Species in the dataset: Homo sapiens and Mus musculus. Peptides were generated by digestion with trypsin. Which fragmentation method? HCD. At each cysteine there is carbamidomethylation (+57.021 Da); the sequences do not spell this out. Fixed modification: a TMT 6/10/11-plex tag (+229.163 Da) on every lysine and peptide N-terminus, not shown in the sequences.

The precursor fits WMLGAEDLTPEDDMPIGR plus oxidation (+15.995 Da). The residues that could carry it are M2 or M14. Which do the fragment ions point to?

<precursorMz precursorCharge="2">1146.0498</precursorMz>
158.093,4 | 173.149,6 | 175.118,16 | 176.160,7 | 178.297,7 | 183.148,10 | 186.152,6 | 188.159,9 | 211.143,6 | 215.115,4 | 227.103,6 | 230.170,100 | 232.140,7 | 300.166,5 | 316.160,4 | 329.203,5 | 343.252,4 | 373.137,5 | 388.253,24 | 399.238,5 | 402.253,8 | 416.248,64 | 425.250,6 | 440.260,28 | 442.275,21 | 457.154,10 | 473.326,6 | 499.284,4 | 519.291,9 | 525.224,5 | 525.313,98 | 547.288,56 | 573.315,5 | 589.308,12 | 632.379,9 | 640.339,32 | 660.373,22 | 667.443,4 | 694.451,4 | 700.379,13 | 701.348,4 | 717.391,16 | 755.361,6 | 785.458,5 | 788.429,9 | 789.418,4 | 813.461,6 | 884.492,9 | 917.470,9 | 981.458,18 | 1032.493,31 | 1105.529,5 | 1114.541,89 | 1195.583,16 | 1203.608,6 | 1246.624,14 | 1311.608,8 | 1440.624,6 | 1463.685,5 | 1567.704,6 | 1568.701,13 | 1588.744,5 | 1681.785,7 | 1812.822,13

When tested against b2 at 547.288, b3 at 660.373 and b7 at 1032.493, the placement at M14 holds and the placement at M2 does not. The site turns out to be M14: WMLGAEDLTPEDDM[+15.9949]PIGR.

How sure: 99%
Ions assigned:
158.093,y1-NH3
175.118,y1
215.115,y2-NH3
230.170,intact tag
232.140,y2
373.137,int. GAED
388.253,a1
416.248,b1
425.250,y4-NH3
442.275,y4
457.154,int. PEDD
519.291,a2
525.313,y5-CH4SO
547.288,b2
589.308,y5
632.379,a3
640.339,y6-CH4SO
660.373,b3
717.391,b4
755.361,y7-CH4SO
788.429,b5
917.470,b6
981.458,y9-CH4SO
1032.493,b7
1195.583,y11-CH4SO
1246.624,b9